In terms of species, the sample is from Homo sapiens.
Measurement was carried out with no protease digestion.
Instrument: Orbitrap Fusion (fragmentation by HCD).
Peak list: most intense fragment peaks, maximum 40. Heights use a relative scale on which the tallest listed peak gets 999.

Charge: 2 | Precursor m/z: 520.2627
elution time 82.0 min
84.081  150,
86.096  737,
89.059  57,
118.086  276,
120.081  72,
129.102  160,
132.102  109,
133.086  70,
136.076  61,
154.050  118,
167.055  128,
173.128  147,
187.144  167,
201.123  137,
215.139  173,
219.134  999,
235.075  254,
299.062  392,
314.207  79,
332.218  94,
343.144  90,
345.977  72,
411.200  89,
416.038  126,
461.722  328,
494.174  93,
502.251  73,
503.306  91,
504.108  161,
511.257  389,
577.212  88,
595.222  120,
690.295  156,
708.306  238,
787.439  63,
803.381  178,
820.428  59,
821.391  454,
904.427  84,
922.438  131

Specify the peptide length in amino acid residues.
9 residues long.

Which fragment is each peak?
y1 118.086
y2 219.134
y3 332.218
b2 235.075
b4 494.174
b5 595.222
b6 708.306
b7 821.391
b8 922.438
y2-H2O 201.123
y3-H2O 314.207
y7-H2O 787.439
b5-H2O 577.212
b6-H2O 690.295
b7-H2O 803.381
b8-H2O 904.427
parent-H2O++ 511.257
int(TL-CO) 187.144
int(TL) 215.139
L/I immonium 86.096

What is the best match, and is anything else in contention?
SM(ox)MQTLLTV [near certain]

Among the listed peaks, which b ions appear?
b2, b4, b5, b6, b7 and b8.

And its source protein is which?
Melanoma-associated antigen D2 (MAGED2, Q9UNF1), residues 25 to 33.

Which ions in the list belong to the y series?
y1, y2 and y3.

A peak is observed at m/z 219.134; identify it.
For m/z 219.134, the assignment is y2: the last 2 residues (TV), charge 1+.